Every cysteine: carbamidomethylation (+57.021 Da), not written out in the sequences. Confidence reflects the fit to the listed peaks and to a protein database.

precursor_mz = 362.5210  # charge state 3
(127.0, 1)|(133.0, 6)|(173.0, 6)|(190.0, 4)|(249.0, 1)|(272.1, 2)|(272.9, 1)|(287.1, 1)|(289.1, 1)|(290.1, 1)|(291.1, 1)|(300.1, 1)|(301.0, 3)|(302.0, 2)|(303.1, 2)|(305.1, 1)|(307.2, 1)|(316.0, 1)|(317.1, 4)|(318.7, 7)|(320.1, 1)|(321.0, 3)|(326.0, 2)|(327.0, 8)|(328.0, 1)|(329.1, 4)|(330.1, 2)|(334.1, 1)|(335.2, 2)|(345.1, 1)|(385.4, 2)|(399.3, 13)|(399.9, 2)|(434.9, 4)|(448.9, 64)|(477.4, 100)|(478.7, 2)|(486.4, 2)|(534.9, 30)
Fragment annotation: 133.0 -> y1, 173.0 -> y2-NH3, 190.0 -> y2, 301.0 -> a3, 329.1 -> b3, 399.3 -> b7²⁺, 448.9 -> b8²⁺, 477.4 -> b9²⁺
Match: DRGFHALVGN
Posterior probability: 99%
Calculated mass: 1084.5414 Da | Bond coverage: 4 of 9 | Organism: Schizosaccharomyces pombe | Residues whose order the peaks leave open: D1-G3, F4-L7

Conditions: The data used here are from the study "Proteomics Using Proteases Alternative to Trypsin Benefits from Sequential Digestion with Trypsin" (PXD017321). The biological source of the sample is Schizosaccharomyces pombe OY26. Instrument: LTQ Orbitrap Elite (fragmentation by CID). Fragment masses are of low resolution, good to about 0.5 m/z.